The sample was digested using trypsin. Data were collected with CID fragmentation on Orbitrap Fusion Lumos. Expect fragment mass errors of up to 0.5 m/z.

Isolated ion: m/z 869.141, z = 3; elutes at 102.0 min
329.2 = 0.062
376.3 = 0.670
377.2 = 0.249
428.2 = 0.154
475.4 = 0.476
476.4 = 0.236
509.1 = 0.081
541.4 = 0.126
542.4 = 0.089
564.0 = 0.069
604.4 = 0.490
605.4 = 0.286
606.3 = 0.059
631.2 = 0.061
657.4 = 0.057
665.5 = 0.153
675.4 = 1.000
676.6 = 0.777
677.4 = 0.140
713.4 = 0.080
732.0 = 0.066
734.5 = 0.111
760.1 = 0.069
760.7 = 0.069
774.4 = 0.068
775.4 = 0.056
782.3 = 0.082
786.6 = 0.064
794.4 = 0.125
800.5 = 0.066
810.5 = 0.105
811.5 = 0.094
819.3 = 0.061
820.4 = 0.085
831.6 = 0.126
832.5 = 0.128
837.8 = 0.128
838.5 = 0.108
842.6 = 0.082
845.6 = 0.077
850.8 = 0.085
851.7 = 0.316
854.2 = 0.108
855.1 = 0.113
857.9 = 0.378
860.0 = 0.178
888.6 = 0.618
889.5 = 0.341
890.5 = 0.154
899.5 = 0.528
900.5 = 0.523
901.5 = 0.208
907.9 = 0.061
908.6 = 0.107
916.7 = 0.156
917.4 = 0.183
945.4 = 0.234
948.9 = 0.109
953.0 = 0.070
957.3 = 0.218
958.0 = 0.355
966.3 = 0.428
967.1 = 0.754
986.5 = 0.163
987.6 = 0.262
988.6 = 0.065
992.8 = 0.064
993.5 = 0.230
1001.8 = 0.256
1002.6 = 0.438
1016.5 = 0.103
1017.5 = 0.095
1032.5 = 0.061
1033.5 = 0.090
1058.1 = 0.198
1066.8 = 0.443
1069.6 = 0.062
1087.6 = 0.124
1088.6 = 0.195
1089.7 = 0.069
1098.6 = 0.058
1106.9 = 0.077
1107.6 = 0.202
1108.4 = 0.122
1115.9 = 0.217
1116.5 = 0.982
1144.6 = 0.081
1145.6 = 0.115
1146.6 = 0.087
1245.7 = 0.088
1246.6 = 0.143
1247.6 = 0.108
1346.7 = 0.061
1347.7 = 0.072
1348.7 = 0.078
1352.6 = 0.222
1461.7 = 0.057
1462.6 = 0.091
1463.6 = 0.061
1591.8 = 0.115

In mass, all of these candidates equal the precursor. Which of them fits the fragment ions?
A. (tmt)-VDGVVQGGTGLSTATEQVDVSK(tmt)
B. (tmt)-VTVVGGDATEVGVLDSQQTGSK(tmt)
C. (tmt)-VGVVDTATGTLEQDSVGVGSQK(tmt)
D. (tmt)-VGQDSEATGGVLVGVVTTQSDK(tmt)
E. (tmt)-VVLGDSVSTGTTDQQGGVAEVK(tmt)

The answer is E, (tmt)-VVLGDSVSTGTTDQQGGVAEVK(tmt).

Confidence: 0.99
Annotated peaks: 329.2 is b1 | 376.3 is y1 | 428.2 is b2 | 475.4 is y2 | 541.4 is b3 | 604.4 is y3 | 657.4 is y4-H2O | 675.4 is y4 | 713.4 is b5 | 760.1 is y13²⁺ | 774.4 is y5 | 786.6 is b14-H2O²⁺ | 800.5 is b6 | 810.5 is y14²⁺ | 831.6 is y6 | 854.2 is y15²⁺ | 888.6 is y7 | 889.5 is y7+i | 899.5 is b7 | 916.7 is b17²⁺ | 966.3 is b18²⁺ | 986.5 is b8 | 1001.8 is b19²⁺ | 1016.5 is y8 | 1069.6 is b9-H2O | 1087.6 is b9 | 1115.9 is b21²⁺ | 1144.6 is y9 or b10 | 1245.7 is b11 | 1346.7 is b12